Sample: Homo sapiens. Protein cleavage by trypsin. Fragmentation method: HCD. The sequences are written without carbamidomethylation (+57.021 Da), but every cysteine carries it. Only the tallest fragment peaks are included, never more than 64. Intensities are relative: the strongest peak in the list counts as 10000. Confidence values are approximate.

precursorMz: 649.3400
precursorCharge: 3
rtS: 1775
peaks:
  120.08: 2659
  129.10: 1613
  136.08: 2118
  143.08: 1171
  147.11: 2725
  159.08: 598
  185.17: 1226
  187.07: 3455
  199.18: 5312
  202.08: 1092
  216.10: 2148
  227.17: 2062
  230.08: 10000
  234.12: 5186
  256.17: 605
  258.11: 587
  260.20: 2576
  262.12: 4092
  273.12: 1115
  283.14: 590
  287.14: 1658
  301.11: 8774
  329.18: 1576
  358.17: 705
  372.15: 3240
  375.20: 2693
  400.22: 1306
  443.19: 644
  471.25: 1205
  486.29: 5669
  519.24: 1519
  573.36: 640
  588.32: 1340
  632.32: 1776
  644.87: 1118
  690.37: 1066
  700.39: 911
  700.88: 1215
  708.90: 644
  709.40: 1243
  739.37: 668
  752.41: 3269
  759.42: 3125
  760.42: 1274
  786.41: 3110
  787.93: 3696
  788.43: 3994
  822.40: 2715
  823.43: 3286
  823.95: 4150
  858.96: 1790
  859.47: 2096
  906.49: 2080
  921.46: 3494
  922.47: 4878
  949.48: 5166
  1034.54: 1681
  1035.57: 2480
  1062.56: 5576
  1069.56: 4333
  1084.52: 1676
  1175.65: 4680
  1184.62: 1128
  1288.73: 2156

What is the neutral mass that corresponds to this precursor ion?
1944.998 Da, from (m/z − 1.00728) × 3.

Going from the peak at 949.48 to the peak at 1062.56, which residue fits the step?
The two peaks differ by 113.08; this matches leucine or isoleucine (L/I), residue mass 113.08.

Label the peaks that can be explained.
147.11 y1 +K
260.20 y2 +L
486.29 y4 +PE
786.41 y6 +HY
949.48 y7 +Y
1062.56 y8 +L
1175.65 y9 +I
588.32 y9++
1288.73 y10 +L
644.87 y10++
708.90 y11++ +Q
752.41 y12++ +S
787.93 y13++ +A
858.96 y15++ +AA
230.08 b2 +(carb)-GE
301.11 b3 +A
372.15 b4 +A
443.19 b5 +A
129.10 y1-H2O
632.32 y5-NH3
700.39 y11-NH3++
202.08 a2
273.12 a3
143.08 int(AA)
159.08 int(AS)
216.10 int(SQ)
287.14 int(ASQ)
329.18 int(SQL)
358.17 int(AASQ)
400.22 int(ASQL)
136.08 imm Y
700.88 y11-NH3++ 13C
859.47 y15++ 13C

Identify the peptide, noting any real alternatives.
{"(carb)-GEAAASQLILYHYPELK": "99%"}
Likely co-fragmented peptide: IIYFADAELLK/2 at m/z 648.37, with b2 227.17, y5 573.36, y7 759.42, y8 906.49, y9 1069.56